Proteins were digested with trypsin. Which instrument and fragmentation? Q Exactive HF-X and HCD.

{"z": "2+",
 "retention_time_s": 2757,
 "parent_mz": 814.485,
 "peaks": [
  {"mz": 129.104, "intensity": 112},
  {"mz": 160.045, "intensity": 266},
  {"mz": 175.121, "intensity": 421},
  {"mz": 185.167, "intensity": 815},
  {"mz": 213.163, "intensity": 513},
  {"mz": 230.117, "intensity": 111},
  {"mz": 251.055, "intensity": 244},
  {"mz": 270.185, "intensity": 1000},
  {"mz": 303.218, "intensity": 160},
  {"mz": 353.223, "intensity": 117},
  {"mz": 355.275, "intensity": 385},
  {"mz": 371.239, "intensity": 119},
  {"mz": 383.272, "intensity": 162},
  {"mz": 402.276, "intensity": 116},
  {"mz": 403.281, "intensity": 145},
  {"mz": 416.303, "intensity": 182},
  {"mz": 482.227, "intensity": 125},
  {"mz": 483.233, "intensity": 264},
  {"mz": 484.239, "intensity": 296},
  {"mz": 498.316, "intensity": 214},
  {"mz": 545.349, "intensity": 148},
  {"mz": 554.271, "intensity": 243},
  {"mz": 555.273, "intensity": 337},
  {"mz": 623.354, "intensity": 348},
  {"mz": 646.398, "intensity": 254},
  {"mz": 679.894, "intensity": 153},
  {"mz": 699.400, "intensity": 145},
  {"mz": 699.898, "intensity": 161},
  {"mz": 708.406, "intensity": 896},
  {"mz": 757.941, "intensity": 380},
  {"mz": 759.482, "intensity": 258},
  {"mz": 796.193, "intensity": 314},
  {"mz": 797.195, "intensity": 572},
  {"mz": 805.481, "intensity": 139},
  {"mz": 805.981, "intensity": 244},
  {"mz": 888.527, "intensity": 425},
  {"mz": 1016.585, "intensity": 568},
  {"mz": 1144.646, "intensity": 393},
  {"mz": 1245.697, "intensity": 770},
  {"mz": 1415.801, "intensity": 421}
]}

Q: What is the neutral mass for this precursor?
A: The value is 1626.955 Da, the product of (m/z − 1.00728) and 2.

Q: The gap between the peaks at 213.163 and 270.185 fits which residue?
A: A difference of 57.022 is observed; it matches glycine (G), residue mass 57.021.

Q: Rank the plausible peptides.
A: IVGLTQQELTELKR (near certain, 99%)

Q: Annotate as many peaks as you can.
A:
270.185 → b3
708.406 → y12 2+
185.167 → a2
1245.697 → y10
1016.585 → y8
213.163 → b2
888.527 → y7
1415.801 → y12
175.121 → y1
1144.646 → y9
355.275 → a4
757.941 → y13 2+
623.354 → y10 2+
759.482 → y6
646.398 → y5
805.981 → prec-H2O 2+ M+1
416.303 → y3
383.272 → b4
699.898 → y12-NH3 2+
303.218 → y2
679.894 → y11 2+
545.349 → y4
699.400 → y12-H2O 2+
805.481 → prec-H2O 2+
230.117 → internal TQ